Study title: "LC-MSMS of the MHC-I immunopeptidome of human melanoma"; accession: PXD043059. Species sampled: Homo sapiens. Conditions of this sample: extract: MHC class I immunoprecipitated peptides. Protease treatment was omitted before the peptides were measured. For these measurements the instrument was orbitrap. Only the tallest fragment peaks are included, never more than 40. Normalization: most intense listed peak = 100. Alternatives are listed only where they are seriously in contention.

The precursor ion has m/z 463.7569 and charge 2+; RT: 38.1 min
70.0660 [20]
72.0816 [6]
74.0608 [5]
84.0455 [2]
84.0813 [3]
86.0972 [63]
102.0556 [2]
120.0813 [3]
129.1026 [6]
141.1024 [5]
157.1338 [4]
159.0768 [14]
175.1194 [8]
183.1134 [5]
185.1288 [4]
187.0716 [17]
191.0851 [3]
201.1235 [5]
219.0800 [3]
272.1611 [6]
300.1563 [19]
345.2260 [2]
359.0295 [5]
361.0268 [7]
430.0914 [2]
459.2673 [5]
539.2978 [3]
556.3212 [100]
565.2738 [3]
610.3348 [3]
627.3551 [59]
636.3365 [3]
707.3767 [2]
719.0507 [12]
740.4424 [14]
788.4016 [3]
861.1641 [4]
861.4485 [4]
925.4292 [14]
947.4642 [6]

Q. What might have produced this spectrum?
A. DAIAPNAVR
How sure: 99%

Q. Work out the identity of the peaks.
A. 70.0660 imm. P, 72.0816 imm. V, 86.0972 imm. L/I, 157.1338 int. AI-CO, 159.0768 a2, 175.1194 y1, 185.1288 int. AI, 187.0716 b2, 272.1611 a3, 300.1563 b3, 345.2260 y3, 459.2673 y4, 539.2978 y5-NH3, 556.3212 y5, 610.3348 y6-NH3, 627.3551 y6, 740.4424 y7

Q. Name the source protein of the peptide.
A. Plastin-1 (PLS1, Q14651), residues 558 to 566.

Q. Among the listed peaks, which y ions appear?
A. y1, y3, y4, y5, y6 and y7.